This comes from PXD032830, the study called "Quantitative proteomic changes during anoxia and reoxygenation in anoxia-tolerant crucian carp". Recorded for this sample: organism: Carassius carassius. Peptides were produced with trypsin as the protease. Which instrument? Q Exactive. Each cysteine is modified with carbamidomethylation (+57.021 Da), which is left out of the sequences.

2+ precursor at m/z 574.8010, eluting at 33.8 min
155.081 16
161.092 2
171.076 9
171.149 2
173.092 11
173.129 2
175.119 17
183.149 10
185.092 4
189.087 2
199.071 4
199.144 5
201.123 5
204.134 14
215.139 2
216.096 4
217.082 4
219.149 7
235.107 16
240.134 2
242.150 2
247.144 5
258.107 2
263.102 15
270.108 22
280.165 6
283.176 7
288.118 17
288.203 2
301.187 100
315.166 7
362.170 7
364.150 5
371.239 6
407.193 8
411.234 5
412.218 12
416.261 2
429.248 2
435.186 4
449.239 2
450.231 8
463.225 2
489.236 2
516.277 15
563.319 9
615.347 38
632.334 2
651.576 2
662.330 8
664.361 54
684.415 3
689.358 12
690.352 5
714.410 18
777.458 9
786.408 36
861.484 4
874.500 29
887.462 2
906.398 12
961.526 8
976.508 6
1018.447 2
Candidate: ATDFVVSQPGK (confidence 99%)
Modified residues: none; Molecular formula: C51H81N13O17; Theoretical neutral mass: 1147.5873 Da; Share of listed intensity explained: 57%; Backbone bonds with an ion: 8 of 10; Residues the ladder does not order: A1-T2, G10-K11
Labelled peaks: 155.081 b(2)-H2O, 171.149 internal VV-CO, 173.092 b(2), 189.087 internal TD-CO, 199.071 internal TD-H2O, 199.144 internal VV, 204.134 y(2), 216.096 internal SQ, 217.082 internal TD, 219.149 internal FV-CO, 235.107 internal DF-CO, 247.144 internal FV, 263.102 internal DF, 270.108 b(3)-H2O, 283.176 y(3)-H2O, 288.118 b(3), 301.187 y(3), 315.166 internal VSQ, 362.170 internal DFV, 364.150 internal TDF, 407.193 a(4), 411.234 y(4)-H2O, 412.218 y(4)-NH3, 429.248 y(4), 435.186 b(4), 516.277 y(5), 615.347 y(6), 714.410 y(7), 861.484 y(8), 976.508 y(9)